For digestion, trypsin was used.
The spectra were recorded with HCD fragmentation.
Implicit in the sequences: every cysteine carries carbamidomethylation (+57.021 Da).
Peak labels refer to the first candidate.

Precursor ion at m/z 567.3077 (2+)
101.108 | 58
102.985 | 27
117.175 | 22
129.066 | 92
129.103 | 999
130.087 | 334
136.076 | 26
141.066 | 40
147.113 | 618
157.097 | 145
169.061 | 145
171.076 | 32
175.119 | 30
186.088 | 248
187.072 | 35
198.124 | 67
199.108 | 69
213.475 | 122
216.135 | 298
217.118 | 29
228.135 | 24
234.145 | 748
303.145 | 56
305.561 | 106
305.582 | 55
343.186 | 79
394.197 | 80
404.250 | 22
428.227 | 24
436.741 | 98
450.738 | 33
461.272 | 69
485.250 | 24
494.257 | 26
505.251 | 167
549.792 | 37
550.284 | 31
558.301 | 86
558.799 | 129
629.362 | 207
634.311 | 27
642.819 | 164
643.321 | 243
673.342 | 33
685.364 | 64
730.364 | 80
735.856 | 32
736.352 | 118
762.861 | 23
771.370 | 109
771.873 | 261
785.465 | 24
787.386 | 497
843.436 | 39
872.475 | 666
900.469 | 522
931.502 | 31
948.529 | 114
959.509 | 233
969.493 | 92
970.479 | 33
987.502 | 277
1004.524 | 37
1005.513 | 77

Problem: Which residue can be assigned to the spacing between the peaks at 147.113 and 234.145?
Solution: A gap of 87.032 fits serine (S), residue mass 87.032.

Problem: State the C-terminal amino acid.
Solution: Residue: lysine (K).

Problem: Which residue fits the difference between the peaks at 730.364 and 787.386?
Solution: The residue mass of glycine (G) is 57.021, which matches the gap of 57.022.

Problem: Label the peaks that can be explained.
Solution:
* 101.11 = Imm-K
* 129.07 = int(AG)
* 129.10 = y1-H2O
* 130.09 = y1-NH3
* 136.08 = Imm-Y
* 147.11 = y1
* 169.06 = b2-NH3
* 186.09 = b2
* 216.14 = y2-H2O
* 217.12 = y2-NH3
* 228.14 = int(GGL)
* 234.15 = y2
* 394.20 = b8²⁺
* 404.25 = y4
* 450.74 = b9²⁺
* 461.27 = y5
* 485.25 = b10-H2O²⁺
* 494.26 = b10²⁺
* 505.25 = b4
* 558.30 = precursor-H2O²⁺
* 558.80 = precursor-NH3²⁺
* 629.36 = y7
* 673.34 = b6
* 730.36 = b7
* 785.47 = y8
* 787.39 = b8
* 872.48 = a9
* 900.47 = b9
* 931.50 = y9-NH3
* 948.53 = y9
* 959.51 = a10
* 969.49 = b10-H2O
* 970.48 = b10-NH3
* 987.50 = b10

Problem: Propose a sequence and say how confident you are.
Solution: GQYRPAGGLSK - 99%

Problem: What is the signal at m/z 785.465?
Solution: The peak at m/z 785.465 is assigned to y8, which represents the last 8 residues (RPAGGLSK), charge 1+.

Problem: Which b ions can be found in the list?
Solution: b2, b4, b6, b7, b8, b9 and b10.

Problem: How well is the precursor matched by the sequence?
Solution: Taking 567.3067 as the calculated m/z, the error equals +1.7 ppm.

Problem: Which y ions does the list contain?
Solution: y1, y2, y4, y5, y7, y8 and y9.